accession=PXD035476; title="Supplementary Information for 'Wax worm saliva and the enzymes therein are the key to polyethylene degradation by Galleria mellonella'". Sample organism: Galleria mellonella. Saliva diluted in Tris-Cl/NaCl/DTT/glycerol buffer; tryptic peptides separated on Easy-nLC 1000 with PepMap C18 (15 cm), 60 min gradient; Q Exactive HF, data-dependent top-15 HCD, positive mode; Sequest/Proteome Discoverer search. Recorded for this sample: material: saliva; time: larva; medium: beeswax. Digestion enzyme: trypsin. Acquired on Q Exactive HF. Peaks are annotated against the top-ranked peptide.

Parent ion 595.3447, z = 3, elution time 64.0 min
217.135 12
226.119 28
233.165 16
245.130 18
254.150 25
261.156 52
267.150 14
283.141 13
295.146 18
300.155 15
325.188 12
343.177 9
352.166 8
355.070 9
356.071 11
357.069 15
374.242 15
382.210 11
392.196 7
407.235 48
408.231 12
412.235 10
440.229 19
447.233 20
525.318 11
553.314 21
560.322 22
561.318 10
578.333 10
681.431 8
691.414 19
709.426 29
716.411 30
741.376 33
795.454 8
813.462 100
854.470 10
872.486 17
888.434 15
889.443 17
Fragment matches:
  261.156 y2 +NK
  374.242 y3 +L
  560.322 y4 +W
  716.411 y6 +GV
  813.462 y7 +P
  407.235 y7 2+
  709.426 b7
  872.486 b8 +Y
  578.333 b6-H2O
  691.414 b7-H2O
  854.470 b8-H2O
  681.431 a7
  226.119 internal-PQ
  254.150 internal-VPG
  283.141 internal-GPQ
  325.188 internal-PQV
  343.177 internal-GVW
  382.210 internal-GPQV
  440.229 internal-PGVW
  553.314 internal-PGVWL
Potential peptides:
* LGPQVTLYVPGVWLNK, 90%
Molecular formula: C86H134N20O21
Monoisotopic mass: 1783.0032 Da
Precursor error: +5.1 ppm
Intensity explained: 64%
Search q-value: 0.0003
Protein match: Beta-galactosidase (LOC113517594, A0ABM3MGP1)